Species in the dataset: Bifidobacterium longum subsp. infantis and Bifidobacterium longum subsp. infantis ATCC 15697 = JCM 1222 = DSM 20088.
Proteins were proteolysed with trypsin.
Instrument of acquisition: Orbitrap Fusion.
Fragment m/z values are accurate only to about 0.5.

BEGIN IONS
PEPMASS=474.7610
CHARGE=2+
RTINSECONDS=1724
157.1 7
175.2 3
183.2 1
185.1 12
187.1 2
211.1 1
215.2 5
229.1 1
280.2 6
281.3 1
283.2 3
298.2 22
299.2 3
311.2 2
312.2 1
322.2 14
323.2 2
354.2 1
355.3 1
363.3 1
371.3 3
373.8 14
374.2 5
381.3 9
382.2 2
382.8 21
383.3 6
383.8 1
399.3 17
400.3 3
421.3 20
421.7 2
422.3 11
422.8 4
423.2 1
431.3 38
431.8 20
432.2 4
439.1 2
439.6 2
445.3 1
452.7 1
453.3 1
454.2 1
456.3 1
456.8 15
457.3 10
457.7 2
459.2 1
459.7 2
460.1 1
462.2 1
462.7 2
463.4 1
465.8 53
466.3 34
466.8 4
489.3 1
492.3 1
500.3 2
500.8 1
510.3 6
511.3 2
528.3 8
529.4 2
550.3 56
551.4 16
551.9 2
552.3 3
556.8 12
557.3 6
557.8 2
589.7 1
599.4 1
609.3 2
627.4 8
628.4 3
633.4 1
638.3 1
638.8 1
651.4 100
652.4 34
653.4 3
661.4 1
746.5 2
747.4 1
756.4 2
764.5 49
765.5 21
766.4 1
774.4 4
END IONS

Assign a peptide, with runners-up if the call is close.
SPLTEVFR
Probability correct: 99%

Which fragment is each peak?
{"y1": 175.2, "y2": 322.2, "y3": 421.3, "y4": 550.3, "y5": 651.4, "y6": 764.5, "y6++": 382.8, "y7++": 431.3, "b2": 185.1, "b3": 298.2, "b4": 399.3, "b5": 528.3, "b6": 627.4, "b7": 774.4, "y6-H2O++": 373.8, "b3-H2O": 280.2, "b4-H2O": 381.3, "b5-H2O": 510.3, "b6-H2O": 609.3, "a5": 500.3, "p-H2O++": 465.8, "b4-H2O iso1": 382.2, "b4 iso1": 400.3, "b5-H2O iso1": 511.3, "b5 iso1": 529.4, "y4 iso1": 551.4, "b6 iso1": 628.4, "y5 iso1": 652.4, "y6 iso1": 765.5}

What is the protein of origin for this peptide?
Putative proline/betaine transporter (Blon_0130, B7GT36, Bifidobacterium longum), residues 243 to 250.

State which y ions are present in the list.
y1, y2, y3, y4, y5, y6 and y7.

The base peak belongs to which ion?
The ion y5 gives the peak at m/z 651.4; it corresponds to the last 5 residues (TEVFR), charge 1+.

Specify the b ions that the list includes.
b2, b3, b4, b5, b6 and b7.